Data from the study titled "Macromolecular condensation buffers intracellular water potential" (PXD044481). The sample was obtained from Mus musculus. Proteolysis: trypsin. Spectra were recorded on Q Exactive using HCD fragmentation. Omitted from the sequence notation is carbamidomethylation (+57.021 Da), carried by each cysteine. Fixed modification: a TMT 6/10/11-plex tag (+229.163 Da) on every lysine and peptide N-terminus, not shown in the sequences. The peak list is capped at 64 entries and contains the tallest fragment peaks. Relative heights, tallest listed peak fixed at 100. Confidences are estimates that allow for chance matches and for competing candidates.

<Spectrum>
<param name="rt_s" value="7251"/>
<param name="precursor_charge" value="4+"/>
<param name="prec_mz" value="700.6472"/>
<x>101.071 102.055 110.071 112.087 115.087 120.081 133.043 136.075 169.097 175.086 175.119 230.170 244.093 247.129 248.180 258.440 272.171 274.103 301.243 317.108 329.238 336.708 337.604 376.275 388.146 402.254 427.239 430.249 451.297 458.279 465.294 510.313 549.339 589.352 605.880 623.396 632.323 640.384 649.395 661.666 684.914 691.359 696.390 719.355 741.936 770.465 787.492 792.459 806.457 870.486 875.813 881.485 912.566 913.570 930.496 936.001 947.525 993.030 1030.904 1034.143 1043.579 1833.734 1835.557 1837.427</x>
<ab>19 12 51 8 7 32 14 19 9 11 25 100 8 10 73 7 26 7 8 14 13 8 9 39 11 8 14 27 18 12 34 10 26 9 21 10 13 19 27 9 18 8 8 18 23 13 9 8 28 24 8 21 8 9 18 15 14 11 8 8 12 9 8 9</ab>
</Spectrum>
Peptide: VENKPALSANEQLCFLVRPR
Probability: 0.99
Elemental formula: C118[13C]8H209N33[15N]2O34S
Theoretical neutral mass: 2798.5631 Da
Error: -1.2 ppm
Share of listed intensity explained: 54%
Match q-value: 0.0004
Residues whose order the peaks leave open: N3-K4, P5-A6, F15-R18
Identified fragments: 101.071 is immonium Q, 102.055 is immonium E, 112.087 is immonium R-NH3, 120.081 is immonium F, 133.043 is immonium C(cam), 169.097 is int. PA, 175.119 is y1, 230.170 is cleaved tag, 244.093 is int. EN, 272.171 is y2, 301.243 is a1, 329.238 is b1, 458.279 is b2, 465.294 is b4++, 510.313 is y4-NH3, 549.339 is b6++, 605.880 is b7++, 623.396 is y5-NH3, 649.395 is b8++, 684.914 is b9++, 696.390 is prec-NH3++++, 741.936 is b10++, 770.465 is y6-NH3, 787.492 is y6, 806.457 is b11++, 870.486 is b12++, 930.496 is y7-NH3, 936.001 is y16++, 947.525 is y7, 1043.579 is y8-NH3